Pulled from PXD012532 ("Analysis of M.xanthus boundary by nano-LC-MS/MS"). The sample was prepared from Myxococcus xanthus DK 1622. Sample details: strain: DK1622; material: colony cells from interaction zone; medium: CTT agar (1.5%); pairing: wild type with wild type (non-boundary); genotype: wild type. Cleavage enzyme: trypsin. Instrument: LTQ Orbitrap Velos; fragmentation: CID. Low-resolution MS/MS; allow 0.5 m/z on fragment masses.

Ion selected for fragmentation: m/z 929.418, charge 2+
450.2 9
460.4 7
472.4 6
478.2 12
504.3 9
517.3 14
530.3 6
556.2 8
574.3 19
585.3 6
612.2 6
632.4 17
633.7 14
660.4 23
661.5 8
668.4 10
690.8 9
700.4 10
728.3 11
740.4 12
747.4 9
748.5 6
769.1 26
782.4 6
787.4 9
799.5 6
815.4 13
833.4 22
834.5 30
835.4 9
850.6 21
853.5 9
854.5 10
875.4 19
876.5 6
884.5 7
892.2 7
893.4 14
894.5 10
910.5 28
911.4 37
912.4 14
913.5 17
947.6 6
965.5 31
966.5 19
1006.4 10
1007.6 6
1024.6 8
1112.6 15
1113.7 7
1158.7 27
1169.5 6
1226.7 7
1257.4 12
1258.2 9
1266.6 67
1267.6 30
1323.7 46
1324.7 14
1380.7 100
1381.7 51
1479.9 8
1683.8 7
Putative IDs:
- TGYGVGGPGFMSDQTLDR (prob. 99%)
Modifications: none; Molecular formula: C79H120N22O28S; Bonds covered: 14 of 17; Measured neutral mass: 1856.821 Da
Fragment annotation:
450.2 9 a5
460.4 7 b5-18
472.4 6 ?
478.2 12 b5
504.3 9 y4
517.3 14 b6-18
530.3 6 ?
556.2 8 ?
574.3 19 b7-18
585.3 6 y10^2+
612.2 6 ?
632.4 17 y5
633.7 14 ?
660.4 23 ?
661.5 8 ?
668.4 10 ?
690.8 9 y13^2+
700.4 10 ?
728.3 11 ?
740.4 12 y14^2+
747.4 9 y6
748.5 6 ?
769.1 26 y15^2+
782.4 6 ?
787.4 9 ?
799.5 6 ?
815.4 13 ?
833.4 22 ?
834.5 30 y7
835.4 9 y7 M+1
850.6 21 y16^2+
853.5 9 ?
854.5 10 ?
875.4 19 b10-18
876.5 6 ?
884.5 7 ?
892.2 7 ?
893.4 14 b10
894.5 10 b10 M+1
910.5 28 ?
911.4 37 ?
912.4 14 ?
913.5 17 ?
947.6 6 y8-18
965.5 31 y8
966.5 19 y8 M+1
1006.4 10 b11-18
1007.6 6 b11-18 M+1
1024.6 8 b11
1112.6 15 y9
1113.7 7 y9 M+1
1158.7 27 ?
1169.5 6 y10
1226.7 7 b13
1257.4 12 ?
1258.2 9 ?
1266.6 67 y11
1267.6 30 y11 M+1
1323.7 46 y12
1324.7 14 y12 M+1
1380.7 100 y13
1381.7 51 y13 M+1
1479.9 8 y14
1683.8 7 b17